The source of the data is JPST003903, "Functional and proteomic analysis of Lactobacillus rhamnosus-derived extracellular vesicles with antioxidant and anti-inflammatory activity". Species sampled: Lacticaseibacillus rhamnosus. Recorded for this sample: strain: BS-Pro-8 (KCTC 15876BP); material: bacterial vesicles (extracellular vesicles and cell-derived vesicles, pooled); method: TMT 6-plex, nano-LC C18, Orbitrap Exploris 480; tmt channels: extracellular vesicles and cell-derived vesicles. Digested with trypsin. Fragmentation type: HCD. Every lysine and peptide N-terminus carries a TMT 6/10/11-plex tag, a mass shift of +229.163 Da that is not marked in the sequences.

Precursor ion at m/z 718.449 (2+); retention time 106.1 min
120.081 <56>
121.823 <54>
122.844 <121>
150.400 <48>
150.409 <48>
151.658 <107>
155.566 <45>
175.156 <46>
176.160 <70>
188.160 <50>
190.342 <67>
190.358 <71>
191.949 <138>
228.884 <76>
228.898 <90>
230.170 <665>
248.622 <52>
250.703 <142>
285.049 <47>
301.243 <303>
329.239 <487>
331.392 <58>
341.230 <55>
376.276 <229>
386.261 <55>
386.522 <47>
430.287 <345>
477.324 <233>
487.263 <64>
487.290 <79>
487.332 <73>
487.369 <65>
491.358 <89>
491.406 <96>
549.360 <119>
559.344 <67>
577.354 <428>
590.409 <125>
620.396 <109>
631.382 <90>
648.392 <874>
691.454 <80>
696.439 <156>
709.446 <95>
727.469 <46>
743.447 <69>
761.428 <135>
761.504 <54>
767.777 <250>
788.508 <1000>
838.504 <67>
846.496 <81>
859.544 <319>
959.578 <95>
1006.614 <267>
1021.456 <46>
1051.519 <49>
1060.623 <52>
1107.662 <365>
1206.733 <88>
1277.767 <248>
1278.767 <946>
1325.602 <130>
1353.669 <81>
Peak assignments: y1 at 376.276; y2 at 477.324; y3 at 590.409; y4 at 691.454; y5 at 788.508; y6 at 859.544; y7 at 1006.614; y8 at 1107.662; b1 at 329.239; b2 at 430.287; b3 at 577.354; b4 at 648.392; b6 at 846.496; b7 at 959.578; b8 at 1060.623; b3-H2O at 559.344; a1 at 301.243; a3 at 549.360; a4 at 620.396; prec-H2O++ at 709.446; imm F at 120.081; cleaved tag at 230.170
Plausible peptides:
1. VTFAPTITK (secure, 99%)
Modified residues: only the fixed ones
Formula: C62[13C]8H116N12[15N]2O17
Calculated monoisotopic mass: 1434.8852 Da
Backbone bonds with an ion: 8 of 8
From protein: Methionyl-tRNA formyltransferase (fmt, A0AAX0K1P6)
Protein positions: 199-207
Organism: Lacticaseibacillus rhamnosus
Order not shown by the fragments: none